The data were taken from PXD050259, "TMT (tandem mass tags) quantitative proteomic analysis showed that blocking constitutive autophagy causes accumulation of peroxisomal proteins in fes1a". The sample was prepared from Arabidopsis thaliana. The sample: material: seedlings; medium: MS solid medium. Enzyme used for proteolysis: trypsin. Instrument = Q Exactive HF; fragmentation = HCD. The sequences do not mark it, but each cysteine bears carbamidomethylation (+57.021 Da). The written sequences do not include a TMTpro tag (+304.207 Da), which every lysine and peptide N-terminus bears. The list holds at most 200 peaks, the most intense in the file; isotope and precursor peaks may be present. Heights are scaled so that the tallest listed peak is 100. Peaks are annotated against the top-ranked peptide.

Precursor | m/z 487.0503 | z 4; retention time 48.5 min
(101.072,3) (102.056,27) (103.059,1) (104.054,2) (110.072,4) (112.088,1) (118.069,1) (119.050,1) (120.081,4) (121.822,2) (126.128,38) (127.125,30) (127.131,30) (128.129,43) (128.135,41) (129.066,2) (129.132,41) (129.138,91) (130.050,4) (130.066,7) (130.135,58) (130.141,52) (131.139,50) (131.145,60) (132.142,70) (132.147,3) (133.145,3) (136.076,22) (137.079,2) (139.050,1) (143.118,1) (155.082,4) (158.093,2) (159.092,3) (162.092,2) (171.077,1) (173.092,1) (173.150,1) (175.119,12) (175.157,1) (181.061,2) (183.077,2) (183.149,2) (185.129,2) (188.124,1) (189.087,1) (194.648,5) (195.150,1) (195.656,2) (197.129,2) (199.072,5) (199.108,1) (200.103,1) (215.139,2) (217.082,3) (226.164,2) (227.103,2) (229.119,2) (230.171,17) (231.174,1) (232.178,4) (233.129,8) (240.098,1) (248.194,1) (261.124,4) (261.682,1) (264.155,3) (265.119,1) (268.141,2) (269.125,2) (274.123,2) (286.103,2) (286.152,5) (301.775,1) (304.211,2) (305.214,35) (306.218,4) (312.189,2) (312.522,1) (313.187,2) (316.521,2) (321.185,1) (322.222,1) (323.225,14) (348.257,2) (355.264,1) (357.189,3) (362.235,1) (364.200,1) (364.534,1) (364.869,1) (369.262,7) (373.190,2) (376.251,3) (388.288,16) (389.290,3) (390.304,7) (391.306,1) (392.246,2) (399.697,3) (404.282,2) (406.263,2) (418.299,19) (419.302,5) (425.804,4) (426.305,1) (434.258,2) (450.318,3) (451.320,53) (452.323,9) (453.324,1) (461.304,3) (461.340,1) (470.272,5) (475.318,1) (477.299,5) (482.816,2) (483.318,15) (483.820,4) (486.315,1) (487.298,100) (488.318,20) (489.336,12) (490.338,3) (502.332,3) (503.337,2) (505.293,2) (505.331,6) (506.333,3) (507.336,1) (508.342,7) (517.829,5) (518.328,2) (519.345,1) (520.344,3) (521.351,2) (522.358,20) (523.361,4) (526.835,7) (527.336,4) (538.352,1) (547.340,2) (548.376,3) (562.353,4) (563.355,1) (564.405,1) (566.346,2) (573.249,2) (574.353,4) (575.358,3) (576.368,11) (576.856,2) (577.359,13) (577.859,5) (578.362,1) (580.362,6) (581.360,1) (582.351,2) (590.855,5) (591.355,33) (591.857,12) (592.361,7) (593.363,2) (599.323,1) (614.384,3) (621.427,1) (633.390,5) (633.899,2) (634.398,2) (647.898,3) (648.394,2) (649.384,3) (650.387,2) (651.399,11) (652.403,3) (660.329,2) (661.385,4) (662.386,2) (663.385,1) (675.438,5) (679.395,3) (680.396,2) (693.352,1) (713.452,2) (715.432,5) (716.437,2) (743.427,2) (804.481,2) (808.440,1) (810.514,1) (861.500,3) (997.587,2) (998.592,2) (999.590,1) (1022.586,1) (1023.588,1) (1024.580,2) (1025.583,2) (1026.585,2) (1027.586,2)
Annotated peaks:
* 451.320 = y1
* 226.164 = y1++
* 522.358 = y2
* 261.682 = y2++
* 651.399 = y3
* 369.262 = b1++
* 425.804 = b2++
* 483.318 = b3++
* 526.835 = b4++
* 591.355 = b5++
* 647.898 = b6++
* 505.331 = y2-NH3
* 633.390 = y3-H2O
* 517.829 = b4-H2O++
* 582.351 = b5-H2O++
* 102.056 = imm E
* 305.214 = tag ion
* 126.128 = tag reporter
* 127.125 = tag reporter
* 127.131 = tag reporter
* 128.129 = tag reporter
* 128.135 = tag reporter
* 129.132 = tag reporter
* 129.138 = tag reporter
* 130.135 = tag reporter
* 130.141 = tag reporter
* 131.139 = tag reporter
* 131.145 = tag reporter
* 132.142 = tag reporter
* 132.147 = tag reporter
* 133.145 = tag reporter
* 103.059 = imm E isotope
* 306.218 = tag ion isotope
* 426.305 = b2++ isotope
* 452.323 = y1 isotope
* 453.324 = y1 2nd isotope
* 483.820 = b3++ isotope
* 506.333 = y2-NH3 isotope
* 507.336 = y2-NH3 2nd isotope
* 518.328 = b4-H2O++ isotope
* 523.361 = y2 isotope
* 527.336 = b4++ isotope
* 591.857 = b5++ isotope
* 592.361 = b5++ 2nd isotope
* 634.398 = y3-H2O isotope
* 648.394 = b6++ isotope
* 652.403 = y3 isotope
Proposed sequence: KIDSEIEAK
Match probability: 99%
Chemical formula: C68[13C]21H152N14[15N]6O26 | Intensity explained: 60% | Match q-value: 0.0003 | Observed mass: 1944.172 Da | Stretches of unproven order: none